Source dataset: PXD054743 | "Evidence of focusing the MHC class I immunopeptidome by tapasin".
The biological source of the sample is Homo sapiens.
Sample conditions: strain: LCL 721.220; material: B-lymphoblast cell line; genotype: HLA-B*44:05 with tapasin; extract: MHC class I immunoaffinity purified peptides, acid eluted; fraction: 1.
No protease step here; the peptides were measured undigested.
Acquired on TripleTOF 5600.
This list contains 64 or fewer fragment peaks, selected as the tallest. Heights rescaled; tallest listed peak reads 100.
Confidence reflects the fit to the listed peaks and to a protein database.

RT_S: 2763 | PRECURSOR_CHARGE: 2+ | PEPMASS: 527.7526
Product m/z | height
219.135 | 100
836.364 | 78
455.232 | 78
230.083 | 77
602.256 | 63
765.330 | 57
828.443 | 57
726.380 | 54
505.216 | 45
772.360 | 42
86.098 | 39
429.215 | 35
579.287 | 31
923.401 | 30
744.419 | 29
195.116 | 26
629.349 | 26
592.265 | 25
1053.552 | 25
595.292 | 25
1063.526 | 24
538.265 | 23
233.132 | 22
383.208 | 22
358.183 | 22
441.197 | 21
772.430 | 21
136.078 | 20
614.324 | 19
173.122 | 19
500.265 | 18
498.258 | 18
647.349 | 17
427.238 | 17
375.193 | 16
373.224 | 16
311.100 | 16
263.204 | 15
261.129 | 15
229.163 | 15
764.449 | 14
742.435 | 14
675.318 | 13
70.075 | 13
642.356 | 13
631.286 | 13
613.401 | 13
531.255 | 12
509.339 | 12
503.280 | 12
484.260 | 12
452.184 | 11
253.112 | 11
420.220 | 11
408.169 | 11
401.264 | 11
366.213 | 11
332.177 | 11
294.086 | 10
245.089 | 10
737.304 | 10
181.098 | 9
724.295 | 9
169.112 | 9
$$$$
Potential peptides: {"YM(ox)PPPYASL": "95%"}
Formula: C50H71N9O14S | Calculated mass: 1053.4841 Da | Matched intensity: 41% | Bonds covered: 7 of 8 | Protein: E3 ubiquitin-protein ligase Arkadia (RNF111, Q6ZNA4) | Protein's organism: Homo sapiens | Order not fixed by the main ion series: Y1-M2
Identified fragments: 86.098 is immonium L/I, 136.078 is immonium Y, 219.135 is y2, 311.100 is b2, 429.215 is internal-PPYA, 455.232 is internal-PPPY, 505.216 is b4, 538.265 is b5-64, 602.256 is b5, 647.349 is y6, 726.380 is y7-18, 765.330 is b6, 836.364 is b7, 923.401 is b8